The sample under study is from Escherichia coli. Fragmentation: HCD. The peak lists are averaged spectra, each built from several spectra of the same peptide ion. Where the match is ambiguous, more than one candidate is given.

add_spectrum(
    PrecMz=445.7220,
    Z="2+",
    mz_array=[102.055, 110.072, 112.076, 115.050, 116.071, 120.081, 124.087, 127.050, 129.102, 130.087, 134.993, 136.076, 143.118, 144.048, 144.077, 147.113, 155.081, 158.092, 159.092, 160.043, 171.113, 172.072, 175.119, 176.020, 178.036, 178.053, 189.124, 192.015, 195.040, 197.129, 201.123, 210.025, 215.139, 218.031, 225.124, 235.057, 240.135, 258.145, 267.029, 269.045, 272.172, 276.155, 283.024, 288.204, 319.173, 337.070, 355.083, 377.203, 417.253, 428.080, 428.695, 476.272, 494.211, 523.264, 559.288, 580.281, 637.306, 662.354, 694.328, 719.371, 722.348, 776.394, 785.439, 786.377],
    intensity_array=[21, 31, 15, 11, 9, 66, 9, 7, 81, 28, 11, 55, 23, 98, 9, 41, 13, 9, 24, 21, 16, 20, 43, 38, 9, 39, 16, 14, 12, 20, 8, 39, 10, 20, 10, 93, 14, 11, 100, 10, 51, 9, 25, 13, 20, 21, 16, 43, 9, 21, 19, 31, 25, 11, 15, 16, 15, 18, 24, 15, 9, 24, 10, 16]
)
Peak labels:
  147.113 y1+ +K
  276.155 y2+ +E
  377.203 y3+ +T
  476.272 y4+ +V
  662.354 y5+ +W
  719.371 y6+ +G
  776.394 y7+ +G
  172.072 b2+ +NG
  129.102 y1-H2O+
  130.087 y1-NH3+
  258.145 y2-H2O+
  144.077 a2+
  102.055 immonium E
  159.092 immonium W
Leading candidate: NGGWVTEK, 99%
PTMs: none
Theoretical neutral mass: 889.4294 Da
Matched intensity: 23%
Order taken from the database: none